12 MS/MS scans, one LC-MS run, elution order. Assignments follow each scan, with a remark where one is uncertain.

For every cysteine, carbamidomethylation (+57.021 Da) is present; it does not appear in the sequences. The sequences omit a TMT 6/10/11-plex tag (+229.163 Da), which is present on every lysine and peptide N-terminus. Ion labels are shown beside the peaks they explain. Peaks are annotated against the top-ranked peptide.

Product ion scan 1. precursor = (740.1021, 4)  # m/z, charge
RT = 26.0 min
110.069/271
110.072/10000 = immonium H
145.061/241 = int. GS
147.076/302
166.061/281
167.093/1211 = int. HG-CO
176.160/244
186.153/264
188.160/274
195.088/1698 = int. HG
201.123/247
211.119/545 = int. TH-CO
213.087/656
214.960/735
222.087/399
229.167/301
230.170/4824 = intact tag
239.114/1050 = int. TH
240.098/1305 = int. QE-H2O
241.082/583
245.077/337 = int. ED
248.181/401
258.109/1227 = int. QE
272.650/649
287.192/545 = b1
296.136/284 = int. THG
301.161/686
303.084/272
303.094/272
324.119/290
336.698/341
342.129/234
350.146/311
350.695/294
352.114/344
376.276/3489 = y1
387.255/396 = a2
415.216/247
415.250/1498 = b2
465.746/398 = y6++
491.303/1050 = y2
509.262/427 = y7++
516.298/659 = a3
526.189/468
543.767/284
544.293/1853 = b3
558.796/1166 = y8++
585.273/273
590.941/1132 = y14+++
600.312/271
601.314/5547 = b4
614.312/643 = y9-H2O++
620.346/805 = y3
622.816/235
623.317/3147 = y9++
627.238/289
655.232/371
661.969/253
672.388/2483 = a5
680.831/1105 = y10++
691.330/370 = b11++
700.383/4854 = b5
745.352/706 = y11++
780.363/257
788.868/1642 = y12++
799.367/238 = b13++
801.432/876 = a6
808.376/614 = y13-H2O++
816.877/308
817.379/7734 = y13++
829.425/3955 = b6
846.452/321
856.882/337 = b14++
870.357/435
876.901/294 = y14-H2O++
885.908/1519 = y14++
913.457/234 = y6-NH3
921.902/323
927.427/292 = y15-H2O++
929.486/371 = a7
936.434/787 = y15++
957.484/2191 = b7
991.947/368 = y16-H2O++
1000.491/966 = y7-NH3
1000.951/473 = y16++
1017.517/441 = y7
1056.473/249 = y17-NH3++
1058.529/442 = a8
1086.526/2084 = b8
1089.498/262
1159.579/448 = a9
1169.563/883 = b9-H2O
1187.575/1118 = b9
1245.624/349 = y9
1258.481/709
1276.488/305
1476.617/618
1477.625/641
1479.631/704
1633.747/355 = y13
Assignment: GQEGVEQETHGSEDEVSN[Ammonia-loss]GREDK
Chance of being right: 0.70
Also possible: something unlisted, 0.30

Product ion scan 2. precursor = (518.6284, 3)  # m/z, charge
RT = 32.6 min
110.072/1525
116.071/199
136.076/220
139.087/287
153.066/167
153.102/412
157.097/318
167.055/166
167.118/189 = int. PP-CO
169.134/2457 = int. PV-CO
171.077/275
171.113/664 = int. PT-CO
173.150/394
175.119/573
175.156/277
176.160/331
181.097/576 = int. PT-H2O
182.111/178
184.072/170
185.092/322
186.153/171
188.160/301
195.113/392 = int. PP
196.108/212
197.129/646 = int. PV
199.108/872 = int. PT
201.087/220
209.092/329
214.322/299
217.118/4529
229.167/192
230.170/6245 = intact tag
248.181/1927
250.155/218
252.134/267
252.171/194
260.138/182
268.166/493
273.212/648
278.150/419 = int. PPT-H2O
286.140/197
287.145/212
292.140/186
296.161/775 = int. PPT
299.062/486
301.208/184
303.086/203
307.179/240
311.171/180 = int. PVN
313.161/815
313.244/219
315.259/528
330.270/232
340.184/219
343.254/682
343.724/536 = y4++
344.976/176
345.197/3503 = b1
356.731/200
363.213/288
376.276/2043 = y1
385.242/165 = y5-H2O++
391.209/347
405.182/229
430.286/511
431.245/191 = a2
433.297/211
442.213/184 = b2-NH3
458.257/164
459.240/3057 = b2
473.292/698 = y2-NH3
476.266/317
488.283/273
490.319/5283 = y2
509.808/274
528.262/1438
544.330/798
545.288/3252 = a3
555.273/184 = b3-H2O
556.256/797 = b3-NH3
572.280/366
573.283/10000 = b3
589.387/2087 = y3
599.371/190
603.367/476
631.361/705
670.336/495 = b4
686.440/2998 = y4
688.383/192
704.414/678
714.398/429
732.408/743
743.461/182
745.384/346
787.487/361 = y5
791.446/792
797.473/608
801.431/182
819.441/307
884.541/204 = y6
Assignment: N[Deamidated]NNPPTPVNK
Chance of being right: 0.98
Also possible: none in contention

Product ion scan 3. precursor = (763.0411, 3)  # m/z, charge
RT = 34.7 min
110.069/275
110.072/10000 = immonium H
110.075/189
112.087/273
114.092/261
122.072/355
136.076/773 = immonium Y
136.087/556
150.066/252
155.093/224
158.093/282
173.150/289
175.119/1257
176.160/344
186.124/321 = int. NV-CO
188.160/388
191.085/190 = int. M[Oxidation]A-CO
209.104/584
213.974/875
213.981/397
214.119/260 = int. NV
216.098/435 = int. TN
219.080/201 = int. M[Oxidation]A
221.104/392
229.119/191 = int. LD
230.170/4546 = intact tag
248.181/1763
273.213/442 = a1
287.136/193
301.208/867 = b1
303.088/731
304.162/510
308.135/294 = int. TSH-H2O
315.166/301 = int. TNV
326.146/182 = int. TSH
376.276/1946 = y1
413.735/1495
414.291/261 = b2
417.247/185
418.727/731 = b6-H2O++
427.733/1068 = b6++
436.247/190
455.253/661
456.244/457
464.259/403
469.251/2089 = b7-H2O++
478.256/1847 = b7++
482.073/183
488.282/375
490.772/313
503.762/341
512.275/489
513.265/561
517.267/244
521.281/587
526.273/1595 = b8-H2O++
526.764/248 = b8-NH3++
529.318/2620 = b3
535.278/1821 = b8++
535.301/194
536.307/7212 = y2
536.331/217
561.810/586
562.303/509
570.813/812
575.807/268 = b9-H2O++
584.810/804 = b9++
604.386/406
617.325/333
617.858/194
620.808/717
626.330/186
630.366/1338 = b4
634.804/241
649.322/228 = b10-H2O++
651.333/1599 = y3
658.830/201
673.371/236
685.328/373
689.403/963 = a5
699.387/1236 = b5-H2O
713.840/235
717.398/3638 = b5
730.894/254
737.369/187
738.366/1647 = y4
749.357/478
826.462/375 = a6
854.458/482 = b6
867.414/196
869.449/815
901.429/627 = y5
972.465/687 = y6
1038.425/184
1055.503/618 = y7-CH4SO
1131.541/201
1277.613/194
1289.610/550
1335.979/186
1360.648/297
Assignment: ALDTSHTNVM[Oxidation]AYSN[Deamidated]CK
Chance of being right: 0.99
Also possible: none in contention

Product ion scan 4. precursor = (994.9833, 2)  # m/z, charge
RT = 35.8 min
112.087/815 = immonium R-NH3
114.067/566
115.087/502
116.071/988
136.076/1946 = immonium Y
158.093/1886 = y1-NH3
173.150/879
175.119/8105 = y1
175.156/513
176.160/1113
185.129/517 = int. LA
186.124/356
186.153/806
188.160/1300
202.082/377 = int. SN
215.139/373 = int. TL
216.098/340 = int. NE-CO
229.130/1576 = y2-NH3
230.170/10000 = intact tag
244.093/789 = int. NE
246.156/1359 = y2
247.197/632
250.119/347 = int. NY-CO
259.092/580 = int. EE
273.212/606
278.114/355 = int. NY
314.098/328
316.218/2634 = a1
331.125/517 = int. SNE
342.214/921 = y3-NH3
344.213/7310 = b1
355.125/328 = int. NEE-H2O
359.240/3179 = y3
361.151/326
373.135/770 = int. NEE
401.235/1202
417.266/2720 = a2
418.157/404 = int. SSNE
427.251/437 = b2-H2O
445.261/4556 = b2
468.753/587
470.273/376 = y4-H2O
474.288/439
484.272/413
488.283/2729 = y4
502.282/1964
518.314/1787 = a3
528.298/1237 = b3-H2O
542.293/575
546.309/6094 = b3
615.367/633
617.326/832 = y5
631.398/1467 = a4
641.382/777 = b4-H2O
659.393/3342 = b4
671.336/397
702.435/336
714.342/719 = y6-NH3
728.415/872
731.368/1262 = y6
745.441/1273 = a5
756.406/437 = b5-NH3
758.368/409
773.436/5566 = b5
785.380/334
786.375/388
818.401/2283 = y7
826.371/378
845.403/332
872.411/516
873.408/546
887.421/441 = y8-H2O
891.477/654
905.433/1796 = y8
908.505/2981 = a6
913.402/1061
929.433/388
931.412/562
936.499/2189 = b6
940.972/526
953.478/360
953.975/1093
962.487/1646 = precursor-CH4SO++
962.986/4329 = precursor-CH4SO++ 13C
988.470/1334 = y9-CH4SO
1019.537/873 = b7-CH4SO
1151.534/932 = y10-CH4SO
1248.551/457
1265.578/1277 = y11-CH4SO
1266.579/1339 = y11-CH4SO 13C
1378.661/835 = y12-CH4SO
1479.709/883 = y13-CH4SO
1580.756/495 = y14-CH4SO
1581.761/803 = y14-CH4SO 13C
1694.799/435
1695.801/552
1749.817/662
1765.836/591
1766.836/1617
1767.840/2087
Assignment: NTTLNYM[Oxidation]SSNEELAR as its M+1 isotope
Chance of being right: 0.99
Also possible: none in contention

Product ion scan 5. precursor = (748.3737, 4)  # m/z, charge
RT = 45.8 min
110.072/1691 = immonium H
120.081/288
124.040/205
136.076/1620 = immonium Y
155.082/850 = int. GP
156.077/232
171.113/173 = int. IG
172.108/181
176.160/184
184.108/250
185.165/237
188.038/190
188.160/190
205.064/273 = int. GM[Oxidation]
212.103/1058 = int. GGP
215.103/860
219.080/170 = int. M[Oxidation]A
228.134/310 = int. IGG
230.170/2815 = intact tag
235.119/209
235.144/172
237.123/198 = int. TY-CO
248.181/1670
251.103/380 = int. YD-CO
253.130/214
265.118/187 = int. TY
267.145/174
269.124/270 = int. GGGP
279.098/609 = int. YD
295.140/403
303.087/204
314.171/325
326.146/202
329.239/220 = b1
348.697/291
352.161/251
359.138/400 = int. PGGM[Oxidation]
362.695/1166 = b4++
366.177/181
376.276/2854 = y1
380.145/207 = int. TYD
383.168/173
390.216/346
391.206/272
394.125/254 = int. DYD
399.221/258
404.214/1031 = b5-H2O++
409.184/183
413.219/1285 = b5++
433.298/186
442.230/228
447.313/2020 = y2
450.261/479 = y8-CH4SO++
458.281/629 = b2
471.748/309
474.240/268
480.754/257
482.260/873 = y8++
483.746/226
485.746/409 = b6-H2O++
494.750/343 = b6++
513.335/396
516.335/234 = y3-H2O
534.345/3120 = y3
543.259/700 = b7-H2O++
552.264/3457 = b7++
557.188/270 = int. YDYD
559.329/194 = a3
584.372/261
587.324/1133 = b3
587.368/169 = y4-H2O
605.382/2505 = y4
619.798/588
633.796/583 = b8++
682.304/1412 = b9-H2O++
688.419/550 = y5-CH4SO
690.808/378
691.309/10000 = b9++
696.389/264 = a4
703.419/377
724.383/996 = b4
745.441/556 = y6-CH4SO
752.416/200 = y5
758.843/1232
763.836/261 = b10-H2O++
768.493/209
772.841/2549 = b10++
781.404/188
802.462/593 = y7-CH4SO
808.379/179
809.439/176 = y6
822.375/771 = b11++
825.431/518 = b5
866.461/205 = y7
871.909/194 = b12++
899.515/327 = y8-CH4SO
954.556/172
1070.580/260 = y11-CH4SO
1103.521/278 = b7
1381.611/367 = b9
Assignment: VEEHTYDYDYVVIGGGPGGM[Oxidation]ASAK as its M+1 isotope
Chance of being right: 0.99
Also possible: none in contention

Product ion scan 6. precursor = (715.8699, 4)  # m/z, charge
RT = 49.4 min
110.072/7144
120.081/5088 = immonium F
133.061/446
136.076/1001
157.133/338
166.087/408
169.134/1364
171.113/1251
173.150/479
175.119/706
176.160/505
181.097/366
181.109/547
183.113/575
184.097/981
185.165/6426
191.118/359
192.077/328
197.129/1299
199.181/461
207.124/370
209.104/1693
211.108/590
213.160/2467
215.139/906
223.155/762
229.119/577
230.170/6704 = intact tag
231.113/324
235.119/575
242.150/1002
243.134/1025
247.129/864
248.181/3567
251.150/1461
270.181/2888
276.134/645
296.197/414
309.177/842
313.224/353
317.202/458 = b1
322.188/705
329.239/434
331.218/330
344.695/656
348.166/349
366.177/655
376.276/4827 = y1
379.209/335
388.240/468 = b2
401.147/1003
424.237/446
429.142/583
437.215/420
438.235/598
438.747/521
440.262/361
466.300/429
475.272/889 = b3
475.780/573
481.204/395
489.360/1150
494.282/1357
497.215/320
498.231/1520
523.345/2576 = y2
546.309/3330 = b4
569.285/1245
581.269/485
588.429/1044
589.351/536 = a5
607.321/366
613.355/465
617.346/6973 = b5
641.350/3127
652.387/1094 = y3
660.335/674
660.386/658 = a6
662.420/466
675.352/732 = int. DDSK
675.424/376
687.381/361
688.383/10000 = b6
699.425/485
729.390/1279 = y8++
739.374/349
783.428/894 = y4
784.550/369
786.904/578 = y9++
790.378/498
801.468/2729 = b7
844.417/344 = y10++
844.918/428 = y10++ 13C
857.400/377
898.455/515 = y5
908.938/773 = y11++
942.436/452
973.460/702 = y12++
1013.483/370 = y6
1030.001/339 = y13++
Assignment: SASAAAILEEDDSKDDMEFK as its M+1 isotope
Chance of being right: 0.99
Also possible: none in contention

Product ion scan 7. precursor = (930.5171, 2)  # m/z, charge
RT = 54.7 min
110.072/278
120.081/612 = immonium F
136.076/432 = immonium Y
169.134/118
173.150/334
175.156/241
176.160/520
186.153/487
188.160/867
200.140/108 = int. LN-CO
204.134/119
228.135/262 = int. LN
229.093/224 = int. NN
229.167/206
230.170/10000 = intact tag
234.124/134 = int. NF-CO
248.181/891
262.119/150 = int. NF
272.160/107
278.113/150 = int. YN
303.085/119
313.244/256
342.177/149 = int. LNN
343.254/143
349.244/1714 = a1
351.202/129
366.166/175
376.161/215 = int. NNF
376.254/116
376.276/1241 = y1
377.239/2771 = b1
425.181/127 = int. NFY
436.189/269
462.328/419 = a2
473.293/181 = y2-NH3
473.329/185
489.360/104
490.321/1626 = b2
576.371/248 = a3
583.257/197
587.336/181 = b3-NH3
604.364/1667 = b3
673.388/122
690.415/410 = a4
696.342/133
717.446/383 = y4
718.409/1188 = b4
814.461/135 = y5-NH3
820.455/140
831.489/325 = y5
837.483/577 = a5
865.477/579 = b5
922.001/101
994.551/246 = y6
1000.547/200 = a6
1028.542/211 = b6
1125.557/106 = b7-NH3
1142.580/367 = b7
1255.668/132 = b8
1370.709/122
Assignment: FLNNFYNLNNK as its M+1 isotope
Chance of being right: 0.99
Also possible: none in contention

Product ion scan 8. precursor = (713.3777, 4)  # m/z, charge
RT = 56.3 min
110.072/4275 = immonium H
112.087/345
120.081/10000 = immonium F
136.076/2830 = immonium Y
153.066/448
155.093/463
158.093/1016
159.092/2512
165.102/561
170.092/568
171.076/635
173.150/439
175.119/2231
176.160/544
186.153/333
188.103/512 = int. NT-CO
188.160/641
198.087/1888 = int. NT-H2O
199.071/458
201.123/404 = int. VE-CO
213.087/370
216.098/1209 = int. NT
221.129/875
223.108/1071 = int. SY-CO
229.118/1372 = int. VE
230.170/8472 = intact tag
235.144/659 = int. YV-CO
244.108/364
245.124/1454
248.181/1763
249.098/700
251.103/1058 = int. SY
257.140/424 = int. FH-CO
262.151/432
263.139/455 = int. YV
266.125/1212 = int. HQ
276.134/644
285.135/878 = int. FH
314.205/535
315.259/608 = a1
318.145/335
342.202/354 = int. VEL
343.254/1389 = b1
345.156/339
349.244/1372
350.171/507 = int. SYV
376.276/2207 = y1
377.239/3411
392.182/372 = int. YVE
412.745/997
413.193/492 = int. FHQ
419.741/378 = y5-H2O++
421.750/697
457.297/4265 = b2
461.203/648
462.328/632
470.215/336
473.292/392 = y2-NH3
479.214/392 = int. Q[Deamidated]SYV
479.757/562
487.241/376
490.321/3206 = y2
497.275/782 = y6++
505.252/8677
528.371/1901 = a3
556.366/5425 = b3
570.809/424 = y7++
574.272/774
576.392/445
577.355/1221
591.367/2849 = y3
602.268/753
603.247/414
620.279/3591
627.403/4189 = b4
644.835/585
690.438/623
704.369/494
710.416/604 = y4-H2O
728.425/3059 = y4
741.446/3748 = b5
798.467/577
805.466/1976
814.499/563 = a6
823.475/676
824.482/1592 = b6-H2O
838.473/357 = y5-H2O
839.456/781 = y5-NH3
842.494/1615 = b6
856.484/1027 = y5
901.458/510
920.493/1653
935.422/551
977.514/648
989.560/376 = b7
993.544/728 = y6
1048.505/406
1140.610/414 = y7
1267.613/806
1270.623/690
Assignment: INVANTFQ[Deamidated]SYVELFHQHTNK as its M+1 isotope
Chance of being right: 0.45
Also possible: something unlisted, 0.55

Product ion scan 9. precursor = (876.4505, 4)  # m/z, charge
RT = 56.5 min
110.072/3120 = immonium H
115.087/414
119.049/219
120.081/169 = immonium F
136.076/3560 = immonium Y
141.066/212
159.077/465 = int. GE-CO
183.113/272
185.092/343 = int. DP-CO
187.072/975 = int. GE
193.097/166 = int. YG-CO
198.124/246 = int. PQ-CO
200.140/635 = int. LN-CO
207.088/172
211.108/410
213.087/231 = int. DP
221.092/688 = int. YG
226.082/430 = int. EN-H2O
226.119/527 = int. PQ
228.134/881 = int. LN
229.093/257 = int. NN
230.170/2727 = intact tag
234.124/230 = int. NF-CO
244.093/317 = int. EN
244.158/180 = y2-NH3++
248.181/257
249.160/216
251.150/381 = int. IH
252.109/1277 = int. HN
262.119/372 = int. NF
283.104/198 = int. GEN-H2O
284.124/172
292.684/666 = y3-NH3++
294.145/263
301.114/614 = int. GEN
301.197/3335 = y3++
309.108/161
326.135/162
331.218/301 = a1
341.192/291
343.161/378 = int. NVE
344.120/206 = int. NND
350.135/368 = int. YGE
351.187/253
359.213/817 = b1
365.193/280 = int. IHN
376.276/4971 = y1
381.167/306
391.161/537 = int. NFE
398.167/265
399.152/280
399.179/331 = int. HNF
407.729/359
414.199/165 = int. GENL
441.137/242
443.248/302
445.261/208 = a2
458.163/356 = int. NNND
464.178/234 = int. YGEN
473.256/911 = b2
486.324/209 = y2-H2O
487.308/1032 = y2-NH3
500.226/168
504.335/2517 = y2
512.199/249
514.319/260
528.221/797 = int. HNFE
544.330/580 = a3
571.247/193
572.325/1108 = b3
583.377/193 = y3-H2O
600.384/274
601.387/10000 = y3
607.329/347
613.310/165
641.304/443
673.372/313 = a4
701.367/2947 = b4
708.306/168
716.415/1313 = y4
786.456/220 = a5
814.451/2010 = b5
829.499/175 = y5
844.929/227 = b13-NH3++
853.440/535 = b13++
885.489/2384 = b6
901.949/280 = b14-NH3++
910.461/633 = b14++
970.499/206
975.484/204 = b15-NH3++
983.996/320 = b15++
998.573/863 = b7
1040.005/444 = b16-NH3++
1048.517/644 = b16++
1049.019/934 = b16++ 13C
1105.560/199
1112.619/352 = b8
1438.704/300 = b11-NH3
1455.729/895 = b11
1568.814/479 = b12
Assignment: ENVELALNNNDIHNFEIYGENLDPQK as its M+2 isotope
Chance of being right: 0.98
Also possible: none in contention

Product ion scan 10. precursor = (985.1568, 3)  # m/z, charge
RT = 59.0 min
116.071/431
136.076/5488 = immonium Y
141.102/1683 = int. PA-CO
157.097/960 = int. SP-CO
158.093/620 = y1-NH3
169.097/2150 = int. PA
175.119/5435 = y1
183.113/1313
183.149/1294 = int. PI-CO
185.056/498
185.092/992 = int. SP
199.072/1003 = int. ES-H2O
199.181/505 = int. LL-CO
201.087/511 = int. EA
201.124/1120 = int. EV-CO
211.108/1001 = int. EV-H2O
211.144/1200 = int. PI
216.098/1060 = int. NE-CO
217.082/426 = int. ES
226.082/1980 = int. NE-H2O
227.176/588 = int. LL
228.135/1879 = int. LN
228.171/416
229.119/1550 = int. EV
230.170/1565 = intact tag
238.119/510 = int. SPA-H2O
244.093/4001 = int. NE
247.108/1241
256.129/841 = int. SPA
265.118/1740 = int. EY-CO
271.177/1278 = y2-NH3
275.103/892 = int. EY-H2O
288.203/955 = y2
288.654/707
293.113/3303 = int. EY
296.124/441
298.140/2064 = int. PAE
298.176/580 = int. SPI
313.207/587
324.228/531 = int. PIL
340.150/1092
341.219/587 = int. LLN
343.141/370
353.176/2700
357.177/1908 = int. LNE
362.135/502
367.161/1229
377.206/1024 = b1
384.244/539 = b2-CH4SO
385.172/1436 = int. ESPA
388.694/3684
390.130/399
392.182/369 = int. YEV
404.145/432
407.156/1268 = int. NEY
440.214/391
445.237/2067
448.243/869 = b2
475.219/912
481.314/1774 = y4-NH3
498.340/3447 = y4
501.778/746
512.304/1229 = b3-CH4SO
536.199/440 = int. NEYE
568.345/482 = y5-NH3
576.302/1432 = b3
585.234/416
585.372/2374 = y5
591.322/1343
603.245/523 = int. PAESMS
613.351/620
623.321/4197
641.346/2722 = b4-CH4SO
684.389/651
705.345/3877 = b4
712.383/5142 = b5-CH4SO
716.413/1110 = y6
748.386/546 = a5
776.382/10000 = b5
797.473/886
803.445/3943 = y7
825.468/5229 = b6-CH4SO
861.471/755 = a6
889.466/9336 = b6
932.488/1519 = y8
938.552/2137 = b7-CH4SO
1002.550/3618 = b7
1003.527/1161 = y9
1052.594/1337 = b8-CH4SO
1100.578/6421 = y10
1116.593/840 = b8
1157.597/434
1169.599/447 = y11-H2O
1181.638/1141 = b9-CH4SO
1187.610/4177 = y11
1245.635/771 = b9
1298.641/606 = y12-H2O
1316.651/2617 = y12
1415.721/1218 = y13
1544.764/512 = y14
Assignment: M[Oxidation]AQEALLNEYEVESPAESMSPILR as its M+1 isotope
Chance of being right: 0.99
Also possible: none in contention

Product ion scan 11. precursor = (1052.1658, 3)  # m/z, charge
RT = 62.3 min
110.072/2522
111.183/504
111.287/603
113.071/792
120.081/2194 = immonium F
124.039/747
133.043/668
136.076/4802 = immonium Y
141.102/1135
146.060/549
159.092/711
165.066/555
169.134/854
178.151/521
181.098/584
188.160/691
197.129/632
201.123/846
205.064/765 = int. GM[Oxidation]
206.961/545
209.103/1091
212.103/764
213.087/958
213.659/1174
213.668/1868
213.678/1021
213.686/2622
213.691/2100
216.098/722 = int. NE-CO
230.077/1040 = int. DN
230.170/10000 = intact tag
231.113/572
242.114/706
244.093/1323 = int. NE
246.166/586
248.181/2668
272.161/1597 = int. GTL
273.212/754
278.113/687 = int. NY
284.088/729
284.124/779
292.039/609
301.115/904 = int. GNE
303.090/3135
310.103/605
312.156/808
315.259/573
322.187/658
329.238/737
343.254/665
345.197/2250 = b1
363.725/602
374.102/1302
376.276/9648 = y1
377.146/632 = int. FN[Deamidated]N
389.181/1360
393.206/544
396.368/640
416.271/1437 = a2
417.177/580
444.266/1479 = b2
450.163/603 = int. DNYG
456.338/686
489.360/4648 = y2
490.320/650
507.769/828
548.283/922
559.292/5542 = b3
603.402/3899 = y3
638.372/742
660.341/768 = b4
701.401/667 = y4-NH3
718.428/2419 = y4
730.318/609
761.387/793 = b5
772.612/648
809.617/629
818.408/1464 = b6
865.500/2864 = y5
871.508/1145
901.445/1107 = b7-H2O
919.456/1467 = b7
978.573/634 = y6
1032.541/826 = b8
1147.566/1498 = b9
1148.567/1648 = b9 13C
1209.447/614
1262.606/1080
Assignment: DVDTTGTLDNYGM[Oxidation]GNEMDIFN[Deamidated]NLK as its M+2 isotope
Chance of being right: 0.85
Also possible: something unlisted, 0.15

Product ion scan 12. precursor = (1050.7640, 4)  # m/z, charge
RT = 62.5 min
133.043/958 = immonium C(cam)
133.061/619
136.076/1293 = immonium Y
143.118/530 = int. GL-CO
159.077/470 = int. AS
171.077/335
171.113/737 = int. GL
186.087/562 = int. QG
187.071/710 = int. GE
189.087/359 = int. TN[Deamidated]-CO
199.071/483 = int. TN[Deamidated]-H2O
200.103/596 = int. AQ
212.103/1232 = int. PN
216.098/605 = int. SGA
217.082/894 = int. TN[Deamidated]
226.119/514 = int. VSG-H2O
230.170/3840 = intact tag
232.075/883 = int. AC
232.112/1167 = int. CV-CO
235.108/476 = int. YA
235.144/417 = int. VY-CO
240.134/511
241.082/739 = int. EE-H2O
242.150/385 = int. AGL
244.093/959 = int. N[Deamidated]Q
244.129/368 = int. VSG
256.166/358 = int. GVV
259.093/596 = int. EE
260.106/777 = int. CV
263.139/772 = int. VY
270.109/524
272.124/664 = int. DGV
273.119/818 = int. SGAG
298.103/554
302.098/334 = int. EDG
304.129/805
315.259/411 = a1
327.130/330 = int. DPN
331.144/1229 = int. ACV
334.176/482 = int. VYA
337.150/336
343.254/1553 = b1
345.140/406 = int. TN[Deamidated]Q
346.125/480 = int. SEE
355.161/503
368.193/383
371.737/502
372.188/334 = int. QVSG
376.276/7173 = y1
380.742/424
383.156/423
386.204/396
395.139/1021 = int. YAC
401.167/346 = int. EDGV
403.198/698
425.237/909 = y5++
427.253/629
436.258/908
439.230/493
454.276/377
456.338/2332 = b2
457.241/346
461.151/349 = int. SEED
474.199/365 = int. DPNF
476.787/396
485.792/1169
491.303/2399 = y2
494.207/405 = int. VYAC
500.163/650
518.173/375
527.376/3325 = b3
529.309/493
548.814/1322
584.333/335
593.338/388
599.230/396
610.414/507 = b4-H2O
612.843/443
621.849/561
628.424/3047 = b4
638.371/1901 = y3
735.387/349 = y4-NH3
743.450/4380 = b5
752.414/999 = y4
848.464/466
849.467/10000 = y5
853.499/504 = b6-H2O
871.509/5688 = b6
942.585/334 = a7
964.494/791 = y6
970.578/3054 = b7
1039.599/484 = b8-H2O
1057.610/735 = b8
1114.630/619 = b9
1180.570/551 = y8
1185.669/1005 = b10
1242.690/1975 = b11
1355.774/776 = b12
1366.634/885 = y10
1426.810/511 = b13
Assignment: LLATN[Deamidated]QVSGAGLASEEDGVVYACVAQGEESDPNFDK
Chance of being right: 0.95
Also possible: none in contention

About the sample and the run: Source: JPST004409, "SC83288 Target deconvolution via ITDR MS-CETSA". The sample derives from Plasmodium falciparum. Live parasite cells treated with SC83288 dose series or DMSO, heat challenged, soluble proteins digested, TMT labelled (DMSO TMT131, highest dose TMT126), pooled, high-pH reversed-phase fractionated into 20 fractions, analysed on Q Exactive. Experimental condition: run type: fraction series; material: live cells; treatment: SC83288 dose series and vehicle (DMSO); thermal challenge temperature: 37 °C; TMT channels: 10-point SC83288 concentration range and DMSO; fraction: 8. Enzyme used for proteolysis: trypsin. The instrument was Q Exactive, and the fragmentation method was HCD.